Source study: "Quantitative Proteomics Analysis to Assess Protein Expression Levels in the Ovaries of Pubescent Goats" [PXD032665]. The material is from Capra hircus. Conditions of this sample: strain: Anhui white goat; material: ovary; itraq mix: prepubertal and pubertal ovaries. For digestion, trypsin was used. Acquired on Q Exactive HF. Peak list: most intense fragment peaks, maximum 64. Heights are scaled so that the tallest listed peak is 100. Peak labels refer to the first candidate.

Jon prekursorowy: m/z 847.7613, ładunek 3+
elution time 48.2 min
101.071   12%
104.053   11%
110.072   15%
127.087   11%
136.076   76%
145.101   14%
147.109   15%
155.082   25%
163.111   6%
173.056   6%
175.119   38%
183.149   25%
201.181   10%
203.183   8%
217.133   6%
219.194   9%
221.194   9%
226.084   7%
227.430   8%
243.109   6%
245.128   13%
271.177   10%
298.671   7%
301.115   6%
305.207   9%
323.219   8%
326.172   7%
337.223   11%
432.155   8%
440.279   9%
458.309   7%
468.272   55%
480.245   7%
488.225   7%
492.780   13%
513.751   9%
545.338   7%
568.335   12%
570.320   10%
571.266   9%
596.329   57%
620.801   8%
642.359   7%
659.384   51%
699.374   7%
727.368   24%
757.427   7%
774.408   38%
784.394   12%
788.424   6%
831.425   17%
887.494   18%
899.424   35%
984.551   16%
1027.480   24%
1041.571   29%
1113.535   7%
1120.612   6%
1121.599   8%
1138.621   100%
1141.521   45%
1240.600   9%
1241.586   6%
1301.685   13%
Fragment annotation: {"y1 +R": 175.119, "y4 +GLL": 458.309, "y5 +S": 545.338, "y6 +N": 659.384, "y7 +D": 774.408, "y8 +I": 887.494, "y9 +P": 984.551, "y9^2+": 492.780, "y10 +G": 1041.571, "y11 +P": 1138.621, "y12 +Y": 1301.685, "b1 +(+304.21)-Y": 468.272, "b2 +Q": 596.329, "b3 +M": 727.368, "b4 +G": 784.394, "b5 +D": 899.424, "b6 +Q": 1027.480, "b7 +N": 1141.521, "b8 +V": 1240.600, "y2-NH3": 271.177, "y6-NH3": 642.359, "y11-H2O": 1120.612, "y11-NH3": 1121.599, "a1": 440.279, "a2": 568.335, "a3": 699.374, "a7": 1113.535, "int(PG-CO)": 127.087, "int(PG)": 155.082, "int(GD)": 173.056, "int(QN)": 243.109, "int(GDQ)": 301.115, "int(PID)": 326.172, "int(QMGD)": 432.155, "int(PGPID)": 480.245, "immonium Q": 101.071, "immonium M": 104.053, "immonium Y": 136.076}
What it could be:
1. (+304.21)-YQMGDQNVYPGPIDNSGLLR - confident, 99%
Modified residues: an iTRAQ 8-plex tag on the N-terminus
Molecular formula: C104[13C]7H173N30[15N]O35S
Precursor mass error: -0.6 ppm
Cleavages seen: 17 of 19
Neutral mass: 2540.262 Da
Residues whose order the peaks leave open: G17-L19